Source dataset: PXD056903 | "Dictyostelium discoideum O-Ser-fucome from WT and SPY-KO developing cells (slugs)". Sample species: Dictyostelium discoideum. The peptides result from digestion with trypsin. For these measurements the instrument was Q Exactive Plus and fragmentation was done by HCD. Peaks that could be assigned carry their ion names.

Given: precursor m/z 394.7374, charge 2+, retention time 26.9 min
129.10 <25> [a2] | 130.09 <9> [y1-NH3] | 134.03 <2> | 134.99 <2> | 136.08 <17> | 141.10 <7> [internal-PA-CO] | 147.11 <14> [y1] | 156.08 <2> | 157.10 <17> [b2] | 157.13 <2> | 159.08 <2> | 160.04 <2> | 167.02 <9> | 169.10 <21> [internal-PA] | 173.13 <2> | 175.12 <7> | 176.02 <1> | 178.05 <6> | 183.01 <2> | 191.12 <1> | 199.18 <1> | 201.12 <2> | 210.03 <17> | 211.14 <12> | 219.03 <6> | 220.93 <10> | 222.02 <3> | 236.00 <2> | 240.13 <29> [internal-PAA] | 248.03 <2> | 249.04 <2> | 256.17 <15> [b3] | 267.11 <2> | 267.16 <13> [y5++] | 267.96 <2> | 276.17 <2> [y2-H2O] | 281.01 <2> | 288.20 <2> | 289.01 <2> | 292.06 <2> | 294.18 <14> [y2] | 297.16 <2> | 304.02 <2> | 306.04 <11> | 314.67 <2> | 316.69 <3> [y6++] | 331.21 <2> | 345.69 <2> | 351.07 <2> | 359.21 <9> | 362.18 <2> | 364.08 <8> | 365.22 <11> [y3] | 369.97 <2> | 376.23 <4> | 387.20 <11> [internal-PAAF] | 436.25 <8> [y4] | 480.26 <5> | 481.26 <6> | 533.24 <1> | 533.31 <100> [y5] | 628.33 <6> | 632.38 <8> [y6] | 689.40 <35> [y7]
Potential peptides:
- VGVPAAFK 99%
Modifications: none; Theoretical neutral mass: 787.4592 Da; Precursor error: +1.3 ppm; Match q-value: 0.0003; Protein's organism: Dictyostelium discoideum; Precursor neutral mass: 787.460 Da